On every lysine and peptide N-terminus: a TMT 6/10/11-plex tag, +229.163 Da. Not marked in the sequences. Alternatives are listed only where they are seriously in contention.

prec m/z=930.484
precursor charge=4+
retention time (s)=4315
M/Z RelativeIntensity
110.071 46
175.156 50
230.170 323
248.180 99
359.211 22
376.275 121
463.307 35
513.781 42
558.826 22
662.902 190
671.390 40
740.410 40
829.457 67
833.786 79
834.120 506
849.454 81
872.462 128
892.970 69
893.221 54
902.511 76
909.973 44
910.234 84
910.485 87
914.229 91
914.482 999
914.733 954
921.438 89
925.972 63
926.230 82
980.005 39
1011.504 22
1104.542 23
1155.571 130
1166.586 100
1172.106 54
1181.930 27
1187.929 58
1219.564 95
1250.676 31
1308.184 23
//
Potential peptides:
  EM[+15.9949]EGEGILN[+0.9840]GSSKVDEEDKNIYNSK, high
PTMs: oxidation on M2 and deamidation on N9 | Cleavages seen: 8 of 24 | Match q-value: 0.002 | Protein's organism: Plasmodium falciparum | Observed mass: 3717.907 Da | Order taken from the database: M2-L8, G10-D15, E16-D18, K19-I21, Y22-N23
Assigned peaks: 230.170 (whole tag), 359.211 (b1), 376.275 (y1), 463.307 (y2), 662.902 (y7²⁺), 740.410 (y4), 834.120 (y16³⁺), 849.454 (y10²⁺), 872.462 (y17³⁺), 914.482 (precursor-CH4SO⁴⁺), 914.733 (precursor-CH4SO⁴⁺ 13C), 925.972 (precursor-H2O⁴⁺), 926.230 (precursor-NH3⁴⁺), 1011.504 (b15²⁺), 1104.542 (b8), 1155.571 (b9-CH4SO), 1219.564 (b9), 1250.676 (y16²⁺), 1308.184 (y17²⁺)

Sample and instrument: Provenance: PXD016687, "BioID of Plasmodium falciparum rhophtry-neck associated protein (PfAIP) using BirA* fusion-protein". The sample comes from Plasmodium falciparum. The study characterises the rhoptry protein ARO and its interacting protein AIP in Plasmodium falciparum and their role in red blood cell invasion. Proximity biotinylation (DiQ-BioID) was used: parasites expressing PfAIP-2xFKBP-GFP and a mCherry-FRB-BirA* ligase were split into rapalog-treated and untreated cultures, biotinylated proteins were enriched and compared by TMT labelling. Sample details: material: schizont-infected erythrocytes; genotype: PfAIP-2xFKBP-GFP with mCherry-FRB-BirA* ligase; extract: streptavidin enrichment of biotinylated proteins; method: TMT labelling, nanoLC-MS/MS Q Exactive Plus, positive DDA; mixed samples: rapalog-treated and untreated. Peptides were produced with trypsin as the protease.